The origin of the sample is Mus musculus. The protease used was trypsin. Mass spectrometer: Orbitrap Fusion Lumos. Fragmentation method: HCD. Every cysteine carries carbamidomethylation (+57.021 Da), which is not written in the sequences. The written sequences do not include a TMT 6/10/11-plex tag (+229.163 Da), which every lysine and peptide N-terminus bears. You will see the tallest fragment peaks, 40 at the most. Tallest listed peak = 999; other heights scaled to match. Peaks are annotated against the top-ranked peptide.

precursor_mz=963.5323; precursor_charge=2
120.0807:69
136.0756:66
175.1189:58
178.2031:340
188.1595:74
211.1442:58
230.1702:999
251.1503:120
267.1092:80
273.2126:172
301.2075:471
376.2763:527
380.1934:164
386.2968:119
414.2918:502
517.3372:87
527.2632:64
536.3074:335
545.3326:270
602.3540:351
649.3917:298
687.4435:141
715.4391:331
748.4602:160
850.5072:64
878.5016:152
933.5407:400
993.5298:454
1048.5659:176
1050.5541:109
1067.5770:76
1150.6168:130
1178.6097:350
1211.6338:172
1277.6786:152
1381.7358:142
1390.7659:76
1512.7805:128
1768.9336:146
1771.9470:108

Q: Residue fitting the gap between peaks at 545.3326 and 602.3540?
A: They sit 57.0214 apart, and that matches glycine (G) (residue mass 57.0215).

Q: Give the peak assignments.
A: 230.17: whole tag; 376.28: y1; 414.29: b2; 301.21: b1; 993.53: b7; 933.54: y6; 602.35: b4; 1178.61: b9; 536.31: y2; 715.44: b5; 649.39: y3; 545.33: b3; 1048.57: y7; 273.21: a1; 1211.63: y8; 748.46: y4; 878.50: b6; 1277.68: b10; 1381.74: y10; 687.44: a5; 1150.62: a9; 1512.78: y11; 386.30: a2; 1050.55: b8; 517.34: a3; 1390.77: b11; 136.08: Y immonium; 850.51: a6

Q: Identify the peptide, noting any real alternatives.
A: ALMGLYN[+0.9840]GQVLCK - confident

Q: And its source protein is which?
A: Trifunctional enzyme subunit alpha, mitochondrial (Hadha, Q8BMS1), residues 338 to 350.